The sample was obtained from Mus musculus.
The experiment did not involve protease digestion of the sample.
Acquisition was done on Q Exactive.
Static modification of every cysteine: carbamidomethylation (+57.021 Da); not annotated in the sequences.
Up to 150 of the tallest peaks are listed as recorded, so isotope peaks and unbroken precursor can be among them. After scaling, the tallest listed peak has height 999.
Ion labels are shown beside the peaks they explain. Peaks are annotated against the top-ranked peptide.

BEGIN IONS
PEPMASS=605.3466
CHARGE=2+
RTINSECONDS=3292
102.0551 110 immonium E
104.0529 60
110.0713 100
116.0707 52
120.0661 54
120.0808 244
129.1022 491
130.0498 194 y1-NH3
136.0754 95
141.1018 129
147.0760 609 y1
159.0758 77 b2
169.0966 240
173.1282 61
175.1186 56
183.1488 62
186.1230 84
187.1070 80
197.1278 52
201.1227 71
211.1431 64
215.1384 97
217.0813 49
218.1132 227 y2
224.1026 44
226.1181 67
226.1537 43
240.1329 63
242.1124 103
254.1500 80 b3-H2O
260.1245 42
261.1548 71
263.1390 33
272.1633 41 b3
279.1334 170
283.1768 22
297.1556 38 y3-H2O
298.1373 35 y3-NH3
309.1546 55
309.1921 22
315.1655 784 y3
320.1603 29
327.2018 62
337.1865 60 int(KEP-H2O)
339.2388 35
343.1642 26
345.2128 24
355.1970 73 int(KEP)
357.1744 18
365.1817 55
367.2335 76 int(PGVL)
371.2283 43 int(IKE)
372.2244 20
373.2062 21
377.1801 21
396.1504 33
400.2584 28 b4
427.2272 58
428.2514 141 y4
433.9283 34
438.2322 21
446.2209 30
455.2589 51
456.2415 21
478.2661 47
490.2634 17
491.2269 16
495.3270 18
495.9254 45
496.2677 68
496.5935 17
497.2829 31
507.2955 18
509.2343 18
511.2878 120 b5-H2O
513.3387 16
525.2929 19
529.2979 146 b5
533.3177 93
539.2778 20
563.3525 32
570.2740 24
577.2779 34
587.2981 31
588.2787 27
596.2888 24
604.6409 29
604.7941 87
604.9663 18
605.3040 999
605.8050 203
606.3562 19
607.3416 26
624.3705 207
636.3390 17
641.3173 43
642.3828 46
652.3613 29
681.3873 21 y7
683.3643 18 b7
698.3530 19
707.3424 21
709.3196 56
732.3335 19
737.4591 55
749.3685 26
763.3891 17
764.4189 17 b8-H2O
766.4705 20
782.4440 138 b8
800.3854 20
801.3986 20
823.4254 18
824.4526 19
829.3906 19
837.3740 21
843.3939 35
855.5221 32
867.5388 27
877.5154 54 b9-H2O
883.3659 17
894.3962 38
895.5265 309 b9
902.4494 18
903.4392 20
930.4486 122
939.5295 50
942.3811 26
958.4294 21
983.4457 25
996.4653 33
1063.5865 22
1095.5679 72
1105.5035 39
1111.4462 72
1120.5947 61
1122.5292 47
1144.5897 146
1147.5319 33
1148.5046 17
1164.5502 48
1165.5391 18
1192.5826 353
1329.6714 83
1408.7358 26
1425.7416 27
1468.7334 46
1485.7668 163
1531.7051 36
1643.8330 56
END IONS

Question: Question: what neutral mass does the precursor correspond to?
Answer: Computed: 1208.679 Da. Method: (m/z − 1.00728) × 2.

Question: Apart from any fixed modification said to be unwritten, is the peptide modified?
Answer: No, nothing to report.

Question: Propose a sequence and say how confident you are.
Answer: SAIKEPGVLPAQ
Chance of being right: 99%
Not ruled out: -

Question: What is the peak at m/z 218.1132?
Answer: m/z 218.1132 is labelled y2, which refers to the last 2 residues (AQ), charge 1+.